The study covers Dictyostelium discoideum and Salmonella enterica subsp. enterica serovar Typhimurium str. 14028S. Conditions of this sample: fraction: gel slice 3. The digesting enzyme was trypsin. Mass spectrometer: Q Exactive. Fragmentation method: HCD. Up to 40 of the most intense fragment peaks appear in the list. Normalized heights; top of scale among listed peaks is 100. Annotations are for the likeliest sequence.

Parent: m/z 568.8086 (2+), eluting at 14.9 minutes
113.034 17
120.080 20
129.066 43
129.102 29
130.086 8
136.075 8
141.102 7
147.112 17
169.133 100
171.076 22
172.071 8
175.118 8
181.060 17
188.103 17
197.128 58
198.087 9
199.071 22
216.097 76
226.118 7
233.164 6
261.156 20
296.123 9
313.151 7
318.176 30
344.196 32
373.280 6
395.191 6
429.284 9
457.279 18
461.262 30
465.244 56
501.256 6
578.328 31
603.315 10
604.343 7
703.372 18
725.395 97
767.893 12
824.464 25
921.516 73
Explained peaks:
  147.112 y(1)
  261.156 y(2)
  318.176 y(3)
  465.244 y(4)
  578.328 y(5)
  725.395 y(6)
  824.464 y(7)
  921.516 y(8)
  461.262 y(8)^2
  216.097 b(2)
  313.151 b(3)
  129.102 y(1)-H2O
  130.086 y(1)-NH3
  198.087 b(2)-H2O
  199.071 b(2)-NH3
  296.123 b(3)-NH3
  395.191 b(4)-NH3
  188.103 a(2)
  169.133 int. PV-CO
  172.071 int. GN
  197.128 int. PV
  344.196 int. PVF
  457.279 int. PVFL
  120.080 immonium F
Candidate peptides: {"TNPVFLFGNK": "99%"}
Mods: none
Elemental formula: C54H81N13O14
Calculated mass: 1135.6026 Da
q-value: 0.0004
Observed mass: 1135.603 Da
Stretches of unproven order: T1-N2